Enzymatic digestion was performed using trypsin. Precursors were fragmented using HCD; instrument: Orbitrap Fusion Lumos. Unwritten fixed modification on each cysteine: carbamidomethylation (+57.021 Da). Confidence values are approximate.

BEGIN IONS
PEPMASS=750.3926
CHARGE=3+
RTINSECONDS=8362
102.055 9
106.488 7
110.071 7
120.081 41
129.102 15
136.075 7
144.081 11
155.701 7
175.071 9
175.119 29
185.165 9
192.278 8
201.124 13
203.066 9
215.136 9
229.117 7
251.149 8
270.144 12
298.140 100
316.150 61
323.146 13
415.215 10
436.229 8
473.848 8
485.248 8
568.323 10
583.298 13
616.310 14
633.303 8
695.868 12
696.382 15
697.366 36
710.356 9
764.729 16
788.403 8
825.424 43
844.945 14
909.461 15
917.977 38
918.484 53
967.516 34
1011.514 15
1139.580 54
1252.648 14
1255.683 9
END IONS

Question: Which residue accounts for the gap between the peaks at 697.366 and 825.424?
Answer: Observed difference: 128.058. Matching residue: glutamine (Q). Residue mass: 128.059.

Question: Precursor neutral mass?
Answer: The neutral mass is 2248.156 Da, from (m/z − 1.00728) × 3.

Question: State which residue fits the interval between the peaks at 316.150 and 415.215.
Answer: Observed difference: 99.065. Matching residue: valine (V). Residue mass: 99.068.

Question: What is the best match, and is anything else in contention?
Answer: DSLVFLANHLGASVQEFFVR (confidence 99%)

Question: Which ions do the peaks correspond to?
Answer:
imm. E 102.055
imm. H 110.071
imm. F 120.081
a2 175.071
y1 175.119
int. SL 201.124
b2 203.066
int. HL 251.149
b3-H2O 298.140
b3 316.150
int. ANH 323.146
b4 415.215
int. LANH 436.229
y4 568.323
y5 697.366
y6 825.424
y16-NH3^2 909.461
y16^2 917.977
y16^2+i 918.484
y17^2 967.516
y10 1139.580

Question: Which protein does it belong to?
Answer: DNA topoisomerase 2-binding protein 1 (Topbp1, Q6ZQF0), residues 665 to 684.

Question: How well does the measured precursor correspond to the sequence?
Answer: Theoretical m/z = 750.3953, thus error = -3.6 ppm.

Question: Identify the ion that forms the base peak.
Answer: Ion b3-H2O is the peak at m/z 298.140: the first 3 residues (DSL), charge 1+ after loss of water.

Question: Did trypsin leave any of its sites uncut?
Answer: No, none.